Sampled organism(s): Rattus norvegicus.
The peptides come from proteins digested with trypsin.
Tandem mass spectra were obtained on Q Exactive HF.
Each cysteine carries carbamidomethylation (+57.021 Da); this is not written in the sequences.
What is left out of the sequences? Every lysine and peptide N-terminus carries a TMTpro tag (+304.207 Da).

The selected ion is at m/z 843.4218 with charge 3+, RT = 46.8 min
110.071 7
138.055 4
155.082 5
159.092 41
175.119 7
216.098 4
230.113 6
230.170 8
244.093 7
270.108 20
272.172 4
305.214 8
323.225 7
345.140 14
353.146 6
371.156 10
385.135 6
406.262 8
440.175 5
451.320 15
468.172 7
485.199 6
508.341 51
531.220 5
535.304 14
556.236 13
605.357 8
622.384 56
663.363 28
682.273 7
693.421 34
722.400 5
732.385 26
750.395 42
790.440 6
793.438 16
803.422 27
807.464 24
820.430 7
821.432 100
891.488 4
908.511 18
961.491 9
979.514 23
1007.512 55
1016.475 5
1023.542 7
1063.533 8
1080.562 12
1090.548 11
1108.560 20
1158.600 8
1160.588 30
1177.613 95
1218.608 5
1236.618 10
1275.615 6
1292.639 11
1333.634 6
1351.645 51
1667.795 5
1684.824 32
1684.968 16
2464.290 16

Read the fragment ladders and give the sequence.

The precursor sits at m/z 843.4218 with charge 3+, so the neutral mass is 2527.244 Da.

y ladder, read from the C-terminal end, beginning with water plus a proton (19.018):
y1 451.320: +432.302 = K(+304.21)
y2 508.341: +57.021 = G
y3 622.384: +114.043 = N
y4 693.421: +71.037 = A
y5 807.464: +114.043 = N
y6 908.511: +101.047 = T
y7 1023.542: +115.031 = D
y8 1080.562: +57.020 = G
y9 1177.613: +97.051 = P
y10 1292.639: +115.026 = D
From the end of the y ladder to the whole peptide (MH+): 1235.61 = a stretch of undetermined residues

b-ion ladder, read starting at the N-terminus, from a single proton (1.007):
b1 406.262: +405.255 = T with the terminal +304.21
b2 535.304: +129.042 = E
b3 663.363: +128.059 = Q
b4 750.395: +87.032 = S
b5 821.432: +71.037 = A
b6 1007.512: +186.080 = W
b7 1108.560: +101.048 = T
b8 1236.618: +128.058 = Q
b9 1351.645: +115.027 = D

The matched peptide reads TEQSAWTQDPGDTNANGK and has a calculated mass of 2527.244 Da.

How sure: confident, 99%
Marked peaks: 155.082 (int. PG), 159.092 (immonium W), 216.098 (int. QS), 230.113 (int. TQ), 244.093 (int. QD), 270.108 (int. DPG), 305.214 (tag ion), 345.140 (int. EQS), 371.156 (int. PGDT), 385.135 (int. DPGD), 406.262 (b1), 451.320 (y1), 485.199 (int. PGDTN), 508.341 (y2), 531.220 (int. WTQD), 535.304 (b2), 556.236 (int. PGDTNA), 605.357 (y3-17), 622.384 (y3), 663.363 (b3), 693.421 (y4), 722.400 (a4), 732.385 (b4-18), 750.395 (b4), 790.440 (y5-17), 793.438 (a5), 803.422 (b5-18), 807.464 (y5), 821.432 (b5), 891.488 (y6-17), 908.511 (y6), 979.514 (a6), 1007.512 (b6), 1023.542 (y7), 1063.533 (y8-17), 1080.562 (y8), 1090.548 (b7-18), 1108.560 (b7), 1160.588 (y9-17), 1177.613 (y9), 1218.608 (b8-18), 1236.618 (b8), 1275.615 (y10-17), 1292.639 (y10), 1333.634 (b9-18), 1351.645 (b9)